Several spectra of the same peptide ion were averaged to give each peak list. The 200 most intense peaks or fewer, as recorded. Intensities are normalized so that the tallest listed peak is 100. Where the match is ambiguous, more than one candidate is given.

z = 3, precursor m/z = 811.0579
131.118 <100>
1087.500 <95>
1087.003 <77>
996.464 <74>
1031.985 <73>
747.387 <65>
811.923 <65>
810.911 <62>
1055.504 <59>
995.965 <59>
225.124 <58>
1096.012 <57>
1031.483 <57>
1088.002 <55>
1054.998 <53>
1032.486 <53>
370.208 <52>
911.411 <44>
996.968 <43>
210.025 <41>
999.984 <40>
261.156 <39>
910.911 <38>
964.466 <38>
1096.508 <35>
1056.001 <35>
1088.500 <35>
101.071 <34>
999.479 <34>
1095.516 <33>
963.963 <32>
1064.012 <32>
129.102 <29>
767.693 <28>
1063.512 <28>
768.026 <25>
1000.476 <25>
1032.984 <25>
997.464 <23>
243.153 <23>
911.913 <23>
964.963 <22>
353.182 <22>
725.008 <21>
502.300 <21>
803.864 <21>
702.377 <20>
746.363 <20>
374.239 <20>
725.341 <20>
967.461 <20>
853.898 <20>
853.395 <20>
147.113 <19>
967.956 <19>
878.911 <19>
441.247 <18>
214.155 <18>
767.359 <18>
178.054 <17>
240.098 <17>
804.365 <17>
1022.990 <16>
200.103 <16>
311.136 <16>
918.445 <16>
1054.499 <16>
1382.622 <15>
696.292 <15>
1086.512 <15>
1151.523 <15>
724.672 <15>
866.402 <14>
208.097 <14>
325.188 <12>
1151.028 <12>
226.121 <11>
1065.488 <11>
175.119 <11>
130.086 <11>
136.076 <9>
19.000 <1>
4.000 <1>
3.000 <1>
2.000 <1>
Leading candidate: LQQAGIDVSHGLM(ox)M(ox)SEAEQLNK (confidence 99%)
Modifications: oxidation on M13 and oxidation on M14
Molecular formula: C100H167N29O37S2
Share of listed intensity explained: 68%
Marked peaks: 1087.500 y20-NH3++ M+1, 1087.003 y20-NH3++, 996.464 y18++ M+1, 1031.985 y19++ M+1, 995.965 y18++, 225.124 b2-NH3+, 1096.012 y20++ M+1, 1031.483 y19++, 1088.002 y20-NH3++ M+2, 1032.486 y19++ M+2, 370.208 b3+, 911.411 y16++ M+1, 996.968 y18++ M+2, 999.984 y19-CH4SO++ M+1, 261.156 y2+, 910.911 y16++, 964.466 y18-CH4SO++ M+1, 1096.508 y20++ M+2, 1088.500 y20-NH3++ M+3, 101.071 immonium Q, 999.479 y19-CH4SO++, 1095.516 y20++, 963.963 y18-CH4SO++, 1064.012 y20-CH4SO++ M+1, 129.102 y1-H2O+, 1063.512 y20-CH4SO++, 1000.476 y19-CH4SO++ M+2, 1032.984 y19++ M+3, 997.464 y18++ M+3, 911.913 y16++ M+2, 964.963 y18-CH4SO++ M+2, 353.182 b3-NH3+, 502.300 y4+, 803.864 y14++, 702.377 y6+, 374.239 y3+, 967.461 y17++, 853.898 y15++ M+1, 853.395 y15++, 147.113 y1+, 967.956 y17++ M+1, 878.911 y16-CH4SO++, 441.247 b4+, 214.155 a2+, 804.365 y14++ M+1, 200.103 int(QA), 918.445 y8+, 1382.622 y12+, 1086.512 y20-H2O++, 1151.523 y21-NH3++ M+1, 1151.028 y21-NH3++, 1065.488 y9+, 130.086 y1-NH3+

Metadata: The sample was obtained from Escherichia coli. Acquired with HCD fragmentation.